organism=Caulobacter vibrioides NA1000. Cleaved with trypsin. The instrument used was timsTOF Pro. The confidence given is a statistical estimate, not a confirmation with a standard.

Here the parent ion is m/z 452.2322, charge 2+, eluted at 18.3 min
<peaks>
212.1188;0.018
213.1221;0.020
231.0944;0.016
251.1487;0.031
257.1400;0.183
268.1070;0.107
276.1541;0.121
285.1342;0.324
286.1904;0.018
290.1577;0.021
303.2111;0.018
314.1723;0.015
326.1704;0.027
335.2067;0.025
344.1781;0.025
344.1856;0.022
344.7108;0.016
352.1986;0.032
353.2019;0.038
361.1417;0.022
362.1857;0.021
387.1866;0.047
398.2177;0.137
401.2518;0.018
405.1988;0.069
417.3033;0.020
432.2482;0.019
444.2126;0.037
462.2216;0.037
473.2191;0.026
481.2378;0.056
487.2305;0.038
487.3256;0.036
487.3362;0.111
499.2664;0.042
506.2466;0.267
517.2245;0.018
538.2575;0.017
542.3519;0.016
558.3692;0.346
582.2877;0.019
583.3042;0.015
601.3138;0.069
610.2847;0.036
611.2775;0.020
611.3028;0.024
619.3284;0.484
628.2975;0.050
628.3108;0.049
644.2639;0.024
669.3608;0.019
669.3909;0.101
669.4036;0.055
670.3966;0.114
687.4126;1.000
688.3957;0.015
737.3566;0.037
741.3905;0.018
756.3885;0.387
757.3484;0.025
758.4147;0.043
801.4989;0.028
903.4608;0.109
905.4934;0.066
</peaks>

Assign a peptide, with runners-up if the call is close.
FHITEEK
Probability: 0.99

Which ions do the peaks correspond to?
251.1487,internal-HI
257.1400,a2
276.1541,y2
285.1342,b2
352.1986,internal-HIT
387.1866,y3-H2O
398.2177,b3
405.1988,y3
481.2378,internal-HITE
499.2664,b4
506.2466,y4
601.3138,y5-H2O
619.3284,y5
628.3108,b5
756.3885,y6
757.3484,b6
903.4608,p